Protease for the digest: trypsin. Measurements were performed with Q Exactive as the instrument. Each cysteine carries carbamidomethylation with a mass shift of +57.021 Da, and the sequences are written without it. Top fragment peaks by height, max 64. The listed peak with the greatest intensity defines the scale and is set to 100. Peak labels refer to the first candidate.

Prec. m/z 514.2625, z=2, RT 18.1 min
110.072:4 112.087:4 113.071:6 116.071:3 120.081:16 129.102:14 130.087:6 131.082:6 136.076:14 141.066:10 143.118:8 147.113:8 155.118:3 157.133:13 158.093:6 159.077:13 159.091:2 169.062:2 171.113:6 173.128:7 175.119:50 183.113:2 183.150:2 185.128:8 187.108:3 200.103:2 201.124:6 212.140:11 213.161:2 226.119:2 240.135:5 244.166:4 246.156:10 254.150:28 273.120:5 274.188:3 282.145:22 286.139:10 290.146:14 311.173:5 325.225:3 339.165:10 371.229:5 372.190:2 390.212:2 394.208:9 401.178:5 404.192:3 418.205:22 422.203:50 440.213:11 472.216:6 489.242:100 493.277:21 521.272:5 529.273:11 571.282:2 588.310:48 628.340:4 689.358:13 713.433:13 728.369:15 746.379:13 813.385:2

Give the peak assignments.
175.12 y1+; 290.15 y2+; 418.21 y3+; 489.24 y4+; 588.31 y5+; 689.36 y6+; 746.38 y7+; 169.06 b2+; 282.15 b3+; 339.17 b4+; 440.21 b5+; 158.09 y1-NH3+; 273.12 y2-NH3+; 401.18 y3-NH3+; 472.22 y4-NH3+; 571.28 y5-NH3+; 728.37 y7-H2O+; 422.20 b5-H2O+; 521.27 b6-H2O+; 141.07 a2+; 254.15 a3+; 311.17 a4+; 131.08 internal GT-CO; 143.12 internal GL-CO; 159.08 internal GT; 171.11 internal GL; 173.13 internal TV-CO; 183.11 internal TV-H2O; 200.10 internal AQ; 201.12 internal TV; 371.23 internal LGTV; 112.09 imm(R-NH3)

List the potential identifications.
[Gln->pyro-Glu]-QGLGTVAQDR
ID confidence: near certain, 99%

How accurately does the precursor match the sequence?
The calculated m/z comes out at 514.2620, for an error of +1.0 ppm.

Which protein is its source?
Plasma membrane major intrinsic protein (PIP1, Q1PCE6), residues 19 to 28.